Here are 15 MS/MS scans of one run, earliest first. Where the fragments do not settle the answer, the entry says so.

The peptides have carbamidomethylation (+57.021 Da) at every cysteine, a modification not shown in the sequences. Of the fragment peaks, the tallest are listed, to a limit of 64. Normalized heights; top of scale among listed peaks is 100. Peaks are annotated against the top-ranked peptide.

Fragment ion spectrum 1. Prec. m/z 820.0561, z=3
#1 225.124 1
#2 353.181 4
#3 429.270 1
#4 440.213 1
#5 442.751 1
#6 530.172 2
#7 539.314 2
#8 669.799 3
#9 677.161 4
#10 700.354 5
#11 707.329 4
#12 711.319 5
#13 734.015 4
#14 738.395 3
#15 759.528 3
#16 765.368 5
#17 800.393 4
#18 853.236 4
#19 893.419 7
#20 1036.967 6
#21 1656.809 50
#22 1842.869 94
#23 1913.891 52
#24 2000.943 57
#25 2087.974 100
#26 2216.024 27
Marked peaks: 700.354 y13++; 800.393 y15++ +AE; 1656.809 y16+ +G; 893.419 y17++ +E; 1842.869 y18+ +G; 1913.891 y19+ +A; 2000.943 y20+ +S; 2087.974 y21+ +S; 2216.024 y22+ +Q; 539.314 y4-NH3+; 738.395 y6-NH3+; 225.124 b2-H2O+; 353.181 b3-H2O+; 440.213 b4-H2O+
Assignment: ELQSSAGEGAESSGVEGQAQPQRR
Conf.: 90%
Matched intensity: 90%; Cleavages seen: 9 of 23

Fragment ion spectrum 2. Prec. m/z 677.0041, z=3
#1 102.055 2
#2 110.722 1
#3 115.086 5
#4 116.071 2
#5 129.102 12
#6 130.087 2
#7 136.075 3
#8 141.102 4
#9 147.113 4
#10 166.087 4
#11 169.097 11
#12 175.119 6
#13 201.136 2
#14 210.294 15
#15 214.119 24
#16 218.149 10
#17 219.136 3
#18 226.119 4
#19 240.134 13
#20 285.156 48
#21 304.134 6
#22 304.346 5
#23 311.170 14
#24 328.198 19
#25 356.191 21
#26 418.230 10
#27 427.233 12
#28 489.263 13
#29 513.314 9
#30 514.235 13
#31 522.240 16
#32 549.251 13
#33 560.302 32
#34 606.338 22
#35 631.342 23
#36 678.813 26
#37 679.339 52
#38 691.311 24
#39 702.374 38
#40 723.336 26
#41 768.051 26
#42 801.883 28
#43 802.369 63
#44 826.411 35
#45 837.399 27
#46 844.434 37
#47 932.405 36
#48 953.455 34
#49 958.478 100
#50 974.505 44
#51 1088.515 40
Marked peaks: 147.113 y1+ +K; 218.149 y2+ +A; 418.230 y4+ +AE; 489.263 y5+ +A; 560.302 y6+ +A; 631.342 y7+ +A; 702.374 y8+ +A; 958.478 y11+ +NAA; 801.883 y17++; 837.399 y18++ +A; 214.119 b3+ +AAA; 285.156 b4+ +A; 356.191 b5+ +A; 427.233 b6+ +A; 129.102 y1-H2O+; 130.087 y1-NH3+; 691.311 b16-NH3++; 115.086 a2+; 328.198 a5+; 102.055 immonium E
Assignment: AAAAAAADSNKENAAAAAAAEAK
Conf.: 99%
Matched intensity: 44%; Cleavages seen: 12 of 22

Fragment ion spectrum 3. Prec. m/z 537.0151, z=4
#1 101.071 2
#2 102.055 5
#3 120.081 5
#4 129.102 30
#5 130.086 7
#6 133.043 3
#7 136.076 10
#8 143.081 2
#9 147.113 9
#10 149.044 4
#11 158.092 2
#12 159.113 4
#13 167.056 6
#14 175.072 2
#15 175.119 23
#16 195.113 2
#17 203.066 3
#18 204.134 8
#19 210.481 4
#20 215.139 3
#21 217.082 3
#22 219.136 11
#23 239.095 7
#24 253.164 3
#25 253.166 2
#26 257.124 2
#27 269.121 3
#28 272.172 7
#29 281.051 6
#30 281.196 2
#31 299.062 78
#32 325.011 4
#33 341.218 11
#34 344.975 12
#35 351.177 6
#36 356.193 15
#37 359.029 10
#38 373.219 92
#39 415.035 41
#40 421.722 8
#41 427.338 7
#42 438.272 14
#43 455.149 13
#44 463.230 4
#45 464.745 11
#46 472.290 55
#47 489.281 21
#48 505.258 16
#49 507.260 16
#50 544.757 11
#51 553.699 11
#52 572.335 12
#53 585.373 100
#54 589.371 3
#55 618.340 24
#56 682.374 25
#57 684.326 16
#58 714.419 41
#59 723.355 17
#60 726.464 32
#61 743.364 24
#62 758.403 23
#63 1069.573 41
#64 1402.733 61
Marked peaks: 147.113 y1+ +K; 507.260 y4+ +TCV; 464.745 y9++; 544.757 y10++ +C; 572.335 b6+; 758.403 b8+ +EG; 129.102 y1-H2O+; 130.086 y1-NH3+; 253.166 b3-H2O+; 102.055 immonium E; 133.043 immonium C(cam)
Assignment: KAATLSEGVEACGGVHATCVK
Conf.: 90%
Matched intensity: 12%; Cleavages seen: 6 of 20

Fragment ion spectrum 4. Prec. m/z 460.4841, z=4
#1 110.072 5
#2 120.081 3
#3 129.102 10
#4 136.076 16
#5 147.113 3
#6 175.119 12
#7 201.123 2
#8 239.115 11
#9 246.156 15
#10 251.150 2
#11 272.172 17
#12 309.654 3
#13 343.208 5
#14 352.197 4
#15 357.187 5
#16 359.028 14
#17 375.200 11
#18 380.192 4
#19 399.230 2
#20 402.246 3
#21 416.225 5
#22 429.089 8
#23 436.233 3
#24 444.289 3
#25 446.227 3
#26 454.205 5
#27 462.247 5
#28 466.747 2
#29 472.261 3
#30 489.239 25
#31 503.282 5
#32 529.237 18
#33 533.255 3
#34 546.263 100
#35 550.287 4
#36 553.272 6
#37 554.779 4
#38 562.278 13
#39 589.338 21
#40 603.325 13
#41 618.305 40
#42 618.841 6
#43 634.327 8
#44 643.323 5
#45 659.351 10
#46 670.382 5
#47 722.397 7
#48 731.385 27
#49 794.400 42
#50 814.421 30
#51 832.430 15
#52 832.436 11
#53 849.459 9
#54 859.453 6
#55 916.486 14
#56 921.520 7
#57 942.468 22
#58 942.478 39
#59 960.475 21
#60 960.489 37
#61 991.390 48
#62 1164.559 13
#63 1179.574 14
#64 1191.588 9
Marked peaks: 175.119 y1+ +R; 246.156 y2+ +A; 375.200 y3+ +E; 489.239 y4+ +N; 546.263 y5+ +G; 659.351 y6+ +I; 554.779 y10++; 239.115 b2+ +TH; 352.197 b3+ +I; 618.305 b5+ +EH; 309.654 b5++; 731.385 b6+ +I; 832.430 b7+ +T; 960.489 b8+ +Q; 562.278 b9++ +Y; 357.187 y3-H2O+; 529.237 y5-NH3+; 814.421 b7-H2O+; 942.478 b8-H2O+; 553.272 b9-H2O++; 251.150 internal HI; 380.192 internal HIE; 110.072 immonium H; 136.076 immonium Y
Assignment: THIEHITQYGIGNEAR
Conf.: 99%
Matched intensity: 54%; Cleavages seen: 13 of 15

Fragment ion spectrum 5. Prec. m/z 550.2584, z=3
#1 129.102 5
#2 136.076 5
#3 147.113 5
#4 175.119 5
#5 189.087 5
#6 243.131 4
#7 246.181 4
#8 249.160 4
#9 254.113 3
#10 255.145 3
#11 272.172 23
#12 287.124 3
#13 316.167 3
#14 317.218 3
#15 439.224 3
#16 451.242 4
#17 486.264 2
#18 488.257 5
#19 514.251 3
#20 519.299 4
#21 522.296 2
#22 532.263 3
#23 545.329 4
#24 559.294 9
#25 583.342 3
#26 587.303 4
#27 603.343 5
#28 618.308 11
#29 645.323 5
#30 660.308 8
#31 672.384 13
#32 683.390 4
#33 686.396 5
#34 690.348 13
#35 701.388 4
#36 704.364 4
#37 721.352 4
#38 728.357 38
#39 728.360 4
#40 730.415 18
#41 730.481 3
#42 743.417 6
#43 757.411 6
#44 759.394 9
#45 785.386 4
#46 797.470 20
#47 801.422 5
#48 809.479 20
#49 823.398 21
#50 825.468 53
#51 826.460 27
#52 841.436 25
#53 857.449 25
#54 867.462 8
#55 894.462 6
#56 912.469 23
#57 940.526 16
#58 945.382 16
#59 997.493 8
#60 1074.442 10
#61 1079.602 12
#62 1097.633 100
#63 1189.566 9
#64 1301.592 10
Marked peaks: 147.113 y1+ +K; 246.181 y2+ +V; 545.329 y5+ +GIE; 730.415 y7+ +GQ; 867.462 y8+ +H; 514.251 y9++ +C; 660.308 y11++ +EY; 129.102 y1-H2O+; 1301.592 y11-H2O+; 189.087 a2+; 136.076 immonium Y
Assignment: DTIEYCHGQGIEVK
Conf.: 90%
Matched intensity: 11%; Cleavages seen: 7 of 13

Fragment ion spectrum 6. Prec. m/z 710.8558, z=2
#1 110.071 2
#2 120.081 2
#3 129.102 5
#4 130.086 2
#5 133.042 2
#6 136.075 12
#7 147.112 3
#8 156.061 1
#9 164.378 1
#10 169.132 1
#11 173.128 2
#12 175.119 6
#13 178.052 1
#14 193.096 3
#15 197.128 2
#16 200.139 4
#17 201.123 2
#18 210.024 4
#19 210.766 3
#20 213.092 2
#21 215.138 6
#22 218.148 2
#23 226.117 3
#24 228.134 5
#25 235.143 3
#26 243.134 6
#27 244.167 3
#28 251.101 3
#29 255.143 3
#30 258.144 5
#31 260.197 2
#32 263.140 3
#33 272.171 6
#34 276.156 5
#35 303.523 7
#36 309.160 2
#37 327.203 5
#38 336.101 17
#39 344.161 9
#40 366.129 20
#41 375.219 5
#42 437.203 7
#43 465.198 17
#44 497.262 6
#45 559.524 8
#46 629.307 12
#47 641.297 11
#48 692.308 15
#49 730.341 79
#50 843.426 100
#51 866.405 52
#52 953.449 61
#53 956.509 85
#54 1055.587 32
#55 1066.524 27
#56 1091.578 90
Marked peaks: 175.119 y1+ +R; 272.171 y2+ +P; 629.307 y5+ +NEN; 730.341 y6+ +T; 843.426 y7+ +I; 956.509 y8+ +I; 1055.587 y9+ +V; 366.129 b3+ +SDY; 465.198 b4+ +V; 255.143 y2-NH3+; 437.203 a4+; 197.128 internal IT-H2O; 215.138 internal IT; 235.143 internal YV-CO; 263.140 internal YV; 136.075 immonium Y
Assignment: SDYVIITNENPR
Conf.: 99%
Matched intensity: 50%; Cleavages seen: 7 of 11

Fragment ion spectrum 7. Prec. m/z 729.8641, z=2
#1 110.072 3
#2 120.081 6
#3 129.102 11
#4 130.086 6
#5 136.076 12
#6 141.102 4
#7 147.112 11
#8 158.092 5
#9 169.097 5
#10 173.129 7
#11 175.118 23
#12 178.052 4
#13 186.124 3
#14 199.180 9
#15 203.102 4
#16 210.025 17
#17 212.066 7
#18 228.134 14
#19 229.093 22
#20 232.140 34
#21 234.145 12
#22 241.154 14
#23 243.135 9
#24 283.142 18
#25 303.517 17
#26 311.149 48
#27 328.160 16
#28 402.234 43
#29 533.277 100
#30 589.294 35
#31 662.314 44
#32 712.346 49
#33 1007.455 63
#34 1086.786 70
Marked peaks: 147.112 y1+ +K; 234.145 y2+ +S; 533.277 y5+ +PAM; 662.314 y6+ +E; 229.093 b2+ +NN; 328.160 b3+ +V; 129.102 y1-H2O+; 130.086 y1-NH3+; 212.066 b2-NH3+; 228.134 internal AGV
Assignment: NNVEAGVLEPAMSK
Conf.: 90%
Matched intensity: 33%; Cleavages seen: 6 of 13

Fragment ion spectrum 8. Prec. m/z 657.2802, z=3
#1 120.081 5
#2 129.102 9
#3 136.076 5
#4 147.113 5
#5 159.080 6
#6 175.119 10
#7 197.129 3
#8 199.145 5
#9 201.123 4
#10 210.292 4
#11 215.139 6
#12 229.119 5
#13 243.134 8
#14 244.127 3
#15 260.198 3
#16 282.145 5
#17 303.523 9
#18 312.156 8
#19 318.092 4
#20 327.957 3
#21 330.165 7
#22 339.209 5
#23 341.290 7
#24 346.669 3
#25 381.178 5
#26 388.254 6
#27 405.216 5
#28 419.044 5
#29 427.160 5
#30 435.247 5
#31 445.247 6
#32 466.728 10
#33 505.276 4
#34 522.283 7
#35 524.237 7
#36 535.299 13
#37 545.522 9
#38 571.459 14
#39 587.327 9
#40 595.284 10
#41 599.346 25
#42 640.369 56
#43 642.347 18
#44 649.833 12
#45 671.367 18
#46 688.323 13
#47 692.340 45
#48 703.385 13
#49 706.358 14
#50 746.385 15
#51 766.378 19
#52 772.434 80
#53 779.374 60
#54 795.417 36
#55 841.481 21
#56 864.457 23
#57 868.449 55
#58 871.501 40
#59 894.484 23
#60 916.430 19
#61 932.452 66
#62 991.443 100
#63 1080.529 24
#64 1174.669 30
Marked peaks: 175.119 y1+ +R; 595.284 y5+; 692.340 y6+ +P; 346.669 y6++; 779.374 y7+ +S; 991.443 y9+ +PD; 381.178 y7-H2O++; 120.081 immonium F
Assignment: EHSM(ox)IFAM(ox)PDSPGEFSR
Conf.: 75%

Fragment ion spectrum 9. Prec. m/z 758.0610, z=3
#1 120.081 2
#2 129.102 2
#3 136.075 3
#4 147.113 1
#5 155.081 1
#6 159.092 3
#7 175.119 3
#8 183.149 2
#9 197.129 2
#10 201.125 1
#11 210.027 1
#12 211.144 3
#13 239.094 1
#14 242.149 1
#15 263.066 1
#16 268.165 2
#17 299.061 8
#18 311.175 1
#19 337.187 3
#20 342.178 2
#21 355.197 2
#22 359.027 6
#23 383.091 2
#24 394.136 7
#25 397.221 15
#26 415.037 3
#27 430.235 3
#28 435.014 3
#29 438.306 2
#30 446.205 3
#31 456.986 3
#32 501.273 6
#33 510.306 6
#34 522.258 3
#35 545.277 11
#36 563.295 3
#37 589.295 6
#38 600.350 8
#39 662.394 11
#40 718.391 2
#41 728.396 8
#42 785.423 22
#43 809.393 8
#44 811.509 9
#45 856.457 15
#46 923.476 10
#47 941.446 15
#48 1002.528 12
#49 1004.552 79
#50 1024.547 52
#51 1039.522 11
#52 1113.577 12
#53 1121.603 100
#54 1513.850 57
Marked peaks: 175.119 y1+ +R; 430.235 y4+ +APS; 501.273 y5+ +A; 600.350 y6+ +V; 728.396 y8+ +GA; 785.423 y9+ +G; 856.457 y10+ +A; 1024.547 y12+ +PA; 1121.603 y13+ +P; 342.178 y3-NH3+; 311.175 b4-H2O+; 545.277 b6-H2O+; 155.081 internal PG; 242.149 internal AVA; 268.165 internal PGL; 337.187 internal APPA; 355.197 internal PGLS; 589.295 internal PGLSYA; 136.075 immonium Y
Assignment: AGTVYAPGLSYAPPAAGGAVAAPSR
Conf.: 90%
Matched intensity: 45%; Cleavages seen: 9 of 24

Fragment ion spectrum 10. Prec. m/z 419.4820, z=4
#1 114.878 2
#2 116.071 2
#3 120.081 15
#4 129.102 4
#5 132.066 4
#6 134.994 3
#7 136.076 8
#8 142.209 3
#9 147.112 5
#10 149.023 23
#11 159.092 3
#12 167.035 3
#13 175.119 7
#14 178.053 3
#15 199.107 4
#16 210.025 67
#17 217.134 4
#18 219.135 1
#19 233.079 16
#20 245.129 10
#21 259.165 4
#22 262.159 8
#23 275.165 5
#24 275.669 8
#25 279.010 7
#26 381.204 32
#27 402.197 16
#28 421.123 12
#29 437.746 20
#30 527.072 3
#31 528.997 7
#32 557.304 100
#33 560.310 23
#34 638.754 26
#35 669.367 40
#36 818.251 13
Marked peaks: 175.119 y1+ +R; 275.165 y4++ +AFR; 381.204 y6++ +PD; 437.746 y7++ +L; 557.304 b5+; 120.081 immonium F
Assignment: RLATDPFLPDAFRR
Conf.: 90%
Matched intensity: 35%; Cleavages seen: 5 of 13

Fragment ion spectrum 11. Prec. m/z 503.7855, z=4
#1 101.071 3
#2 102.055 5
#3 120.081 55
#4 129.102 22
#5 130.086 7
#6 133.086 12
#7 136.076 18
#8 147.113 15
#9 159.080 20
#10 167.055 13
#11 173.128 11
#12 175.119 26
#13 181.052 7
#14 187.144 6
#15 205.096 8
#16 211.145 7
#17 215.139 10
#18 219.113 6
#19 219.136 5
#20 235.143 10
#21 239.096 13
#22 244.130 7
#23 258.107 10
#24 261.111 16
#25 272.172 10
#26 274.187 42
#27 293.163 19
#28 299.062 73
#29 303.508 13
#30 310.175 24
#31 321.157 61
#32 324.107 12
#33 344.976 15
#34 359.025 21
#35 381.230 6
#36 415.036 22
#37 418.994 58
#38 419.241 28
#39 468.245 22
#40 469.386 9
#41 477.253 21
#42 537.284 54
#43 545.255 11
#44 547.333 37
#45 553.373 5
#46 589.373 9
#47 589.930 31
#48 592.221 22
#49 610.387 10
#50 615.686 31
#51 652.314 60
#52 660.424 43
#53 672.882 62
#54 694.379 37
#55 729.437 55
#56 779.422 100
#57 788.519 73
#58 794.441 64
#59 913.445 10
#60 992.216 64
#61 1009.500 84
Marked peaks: 175.119 y1+ +R; 419.241 y3+ +PF; 547.333 y4+ +K; 660.424 y5+ +I; 788.519 y6+ +K; 672.882 y12++; 729.437 y13++ +L; 173.128 a2+; 258.107 internal DAA; 102.055 immonium E; 120.081 immonium F
Assignment: VTGAPELDAALADKIKPFR
Conf.: 90%
Matched intensity: 25%; Cleavages seen: 7 of 18

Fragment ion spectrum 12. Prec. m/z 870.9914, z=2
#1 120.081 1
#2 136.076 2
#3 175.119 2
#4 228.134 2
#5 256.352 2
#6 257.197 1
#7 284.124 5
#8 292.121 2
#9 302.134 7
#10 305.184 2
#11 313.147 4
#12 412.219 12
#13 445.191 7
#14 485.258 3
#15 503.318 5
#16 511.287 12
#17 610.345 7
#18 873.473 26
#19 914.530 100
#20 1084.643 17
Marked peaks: 305.184 y3+ +ASK; 503.318 y5+ +VV; 914.530 y9+; 1084.643 y11+ +GI; 302.134 b3+ +VSD; 284.124 b3-H2O+; 228.134 internal QV; 313.147 internal PSQ; 412.219 internal PSQV; 445.191 internal SDIE; 511.287 internal PSQVV
Assignment: VSDIELGIPSQVVVASK
Conf.: 90%
Matched intensity: 79%; Cleavages seen: 5 of 16

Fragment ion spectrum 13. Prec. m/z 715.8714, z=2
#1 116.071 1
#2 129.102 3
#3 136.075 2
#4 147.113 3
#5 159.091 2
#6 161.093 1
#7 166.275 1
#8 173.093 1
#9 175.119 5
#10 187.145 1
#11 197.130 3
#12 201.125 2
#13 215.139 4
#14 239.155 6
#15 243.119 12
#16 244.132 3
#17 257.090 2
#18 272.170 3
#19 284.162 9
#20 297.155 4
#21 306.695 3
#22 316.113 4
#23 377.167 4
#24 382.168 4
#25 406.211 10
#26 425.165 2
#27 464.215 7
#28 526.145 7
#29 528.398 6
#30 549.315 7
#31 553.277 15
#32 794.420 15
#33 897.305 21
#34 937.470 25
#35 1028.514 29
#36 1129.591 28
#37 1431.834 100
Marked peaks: 147.113 y1+ +K; 406.211 y3+ +CV; 553.277 y4+ +F; 794.420 y6+ +QI; 1028.514 y8+ +SF; 129.102 y1-H2O+; 284.162 b3-H2O+; 161.093 a2+; 464.215 internal TSFQ
Assignment: STITSFQIFCVK
Conf.: 99%
Matched intensity: 26%; Cleavages seen: 5 of 11

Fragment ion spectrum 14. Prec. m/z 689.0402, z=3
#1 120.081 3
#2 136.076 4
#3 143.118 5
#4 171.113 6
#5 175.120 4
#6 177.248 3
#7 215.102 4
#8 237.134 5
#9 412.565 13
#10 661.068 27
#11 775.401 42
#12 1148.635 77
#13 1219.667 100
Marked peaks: 175.120 y1+ +R; 1148.635 y9+; 1219.667 y10+ +A; 171.113 b2+ +VA; 143.118 a2+; 215.102 internal VD; 237.134 internal HV; 136.076 immonium Y
Assignment: VAVDPQHVAQELEVYLVR
Conf.: 60%

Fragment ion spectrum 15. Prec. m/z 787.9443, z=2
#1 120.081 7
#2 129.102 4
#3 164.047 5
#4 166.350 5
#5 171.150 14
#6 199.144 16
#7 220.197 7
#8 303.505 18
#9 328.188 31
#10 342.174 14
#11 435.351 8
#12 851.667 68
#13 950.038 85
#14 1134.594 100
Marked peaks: 1134.594 y10+; 199.144 b2+ +VV; 328.188 b3+ +E; 129.102 y1-H2O+; 171.150 a2+; 120.081 immonium F
Assignment: VVEIGLDQIFNSLK
Conf.: 60%

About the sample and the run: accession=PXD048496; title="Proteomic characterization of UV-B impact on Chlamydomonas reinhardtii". The sample was sourced from Chlamydomonas reinhardtii. The study examines how UV-B exposure changes the proteome of the green alga Chlamydomonas reinhardtii, with attention to photoprotection and light-harvesting complex proteins. Cells were exposed to UV-B or kept under a UV-B-blocking filter, both under dim white light, for 16 h, in three biological replicates each. The sample: material: cells, membrane-enriched pellet; treatment: UV-B; time: 16 h; medium: High Salt Medium. Protein digestion was performed with trypsin. Data were collected on Q Exactive HF.